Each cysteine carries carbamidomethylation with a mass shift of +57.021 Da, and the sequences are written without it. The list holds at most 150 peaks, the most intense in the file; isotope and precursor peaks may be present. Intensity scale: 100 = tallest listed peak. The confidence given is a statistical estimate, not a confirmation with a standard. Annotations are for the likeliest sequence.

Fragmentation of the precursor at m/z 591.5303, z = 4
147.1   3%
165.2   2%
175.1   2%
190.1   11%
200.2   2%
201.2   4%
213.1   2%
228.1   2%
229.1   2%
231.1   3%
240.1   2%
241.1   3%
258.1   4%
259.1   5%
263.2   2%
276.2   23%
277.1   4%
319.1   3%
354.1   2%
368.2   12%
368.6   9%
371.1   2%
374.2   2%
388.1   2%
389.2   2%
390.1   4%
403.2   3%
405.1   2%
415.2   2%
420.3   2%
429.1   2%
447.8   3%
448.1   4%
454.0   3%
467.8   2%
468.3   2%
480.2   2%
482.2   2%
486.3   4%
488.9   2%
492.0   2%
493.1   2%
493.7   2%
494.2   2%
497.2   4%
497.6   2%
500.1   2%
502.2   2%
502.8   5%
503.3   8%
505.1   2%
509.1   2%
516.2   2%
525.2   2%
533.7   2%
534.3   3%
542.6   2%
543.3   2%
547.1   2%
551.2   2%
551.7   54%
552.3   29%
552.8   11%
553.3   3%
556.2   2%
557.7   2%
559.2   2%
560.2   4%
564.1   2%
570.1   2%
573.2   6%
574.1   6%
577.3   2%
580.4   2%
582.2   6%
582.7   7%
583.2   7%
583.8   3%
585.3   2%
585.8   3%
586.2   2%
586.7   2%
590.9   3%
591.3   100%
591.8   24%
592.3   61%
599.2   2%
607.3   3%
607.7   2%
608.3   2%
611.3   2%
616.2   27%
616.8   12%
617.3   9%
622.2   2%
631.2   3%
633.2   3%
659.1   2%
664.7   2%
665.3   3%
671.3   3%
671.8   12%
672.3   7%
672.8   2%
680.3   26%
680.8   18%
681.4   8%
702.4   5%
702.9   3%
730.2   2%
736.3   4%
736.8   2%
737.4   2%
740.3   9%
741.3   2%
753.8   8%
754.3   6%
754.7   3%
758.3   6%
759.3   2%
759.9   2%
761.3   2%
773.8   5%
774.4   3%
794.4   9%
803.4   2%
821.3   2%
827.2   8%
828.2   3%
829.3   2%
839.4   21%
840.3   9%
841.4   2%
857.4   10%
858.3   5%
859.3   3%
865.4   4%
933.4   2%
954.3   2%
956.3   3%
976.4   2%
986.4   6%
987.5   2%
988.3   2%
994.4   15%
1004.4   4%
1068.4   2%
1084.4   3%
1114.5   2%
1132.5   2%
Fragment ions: 175.1 [y1 +R], 276.2 [y2 +T], 551.7 [y9++], 368.2 [y9+++], 616.2 [y10++ +E], 680.8 [y11++ +Q], 753.8 [y12++ +F], 702.4 [y17+++], 259.1 [b2 +EE], 758.3 [b6], 857.4 [b7 +V], 1004.4 [b8 +F], 502.8 [b8++], 1132.5 [b9 +Q], 794.4 [y13-H2O++], 740.3 [b6-H2O], 839.4 [b7-H2O], 986.4 [b8-H2O], 741.3 [b6-H2O 13C], 759.3 [b6 13C], 840.3 [b7-H2O 13C], 858.3 [b7 13C], 987.5 [b8-H2O 13C]
What it could be:
1) EEIKEEVFQEPAEEERDTR [very high]
Modifications: none
Chemical formula: C99H155N27O40
Monoisotopic mass: 2362.0925 Da
Precursor error: -0.2 ppm
Explained intensity: 28%
Protein: RNA-binding protein 27 (Rbm27, Q5SFM8)
Location: 96-114
Stretches of unproven order: I3-E6, P11-D17

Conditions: Species sampled: Mus musculus. Protein cleavage by trypsin. For these measurements the instrument was Orbitrap Fusion Lumos and fragmentation was done by HCD. MS2 resolution: low (0.5 m/z tolerance).